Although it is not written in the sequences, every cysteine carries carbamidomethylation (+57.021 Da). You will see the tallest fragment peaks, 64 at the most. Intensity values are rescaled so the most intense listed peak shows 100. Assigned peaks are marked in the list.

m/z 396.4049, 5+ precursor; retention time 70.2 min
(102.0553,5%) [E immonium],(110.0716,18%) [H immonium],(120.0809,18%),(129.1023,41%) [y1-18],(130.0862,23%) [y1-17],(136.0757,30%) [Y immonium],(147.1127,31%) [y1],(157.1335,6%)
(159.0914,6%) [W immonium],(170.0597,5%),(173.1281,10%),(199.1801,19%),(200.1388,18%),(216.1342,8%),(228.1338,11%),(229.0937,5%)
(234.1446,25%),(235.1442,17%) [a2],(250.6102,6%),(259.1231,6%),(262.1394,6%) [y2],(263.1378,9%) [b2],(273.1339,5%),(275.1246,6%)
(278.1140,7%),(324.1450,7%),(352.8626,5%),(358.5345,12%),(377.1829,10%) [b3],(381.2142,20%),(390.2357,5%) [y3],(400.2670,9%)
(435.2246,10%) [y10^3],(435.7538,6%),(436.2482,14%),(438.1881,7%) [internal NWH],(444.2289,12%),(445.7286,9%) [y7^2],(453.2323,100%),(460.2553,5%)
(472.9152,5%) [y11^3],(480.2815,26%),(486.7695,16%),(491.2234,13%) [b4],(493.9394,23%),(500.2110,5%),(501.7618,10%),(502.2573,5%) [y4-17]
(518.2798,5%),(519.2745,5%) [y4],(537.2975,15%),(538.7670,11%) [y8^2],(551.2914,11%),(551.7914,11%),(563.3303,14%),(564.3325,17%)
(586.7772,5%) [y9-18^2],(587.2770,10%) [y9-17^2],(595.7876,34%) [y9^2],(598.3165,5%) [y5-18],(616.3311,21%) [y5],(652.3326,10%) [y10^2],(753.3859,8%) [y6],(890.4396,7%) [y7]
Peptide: VYNNALINWHHPEKDK (almost certain, 99%)
Mods: none; Calculated monoisotopic mass: 1976.9857 Da; Matched intensity: 42%; Bonds covered: 14 of 15; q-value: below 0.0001; Protein: E3 ubiquitin-protein ligase TRIM36 (TRIM36, Q9NQ86); Residues: 429-444; Species: Homo sapiens; Precursor neutral mass: 1976.988 Da; Order not fixed by the main ion series: V1-Y2

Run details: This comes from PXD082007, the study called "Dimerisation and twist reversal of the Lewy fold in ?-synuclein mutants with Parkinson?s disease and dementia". The analysed material came from Homo sapiens. The sample: material: brain; extract: sarkosyl-insoluble fraction; clinical group: Parkinson's disease; method: label-free LC-MS/MS, Q Exactive Plus. For digestion, trypsin was used. Frag. method: HCD.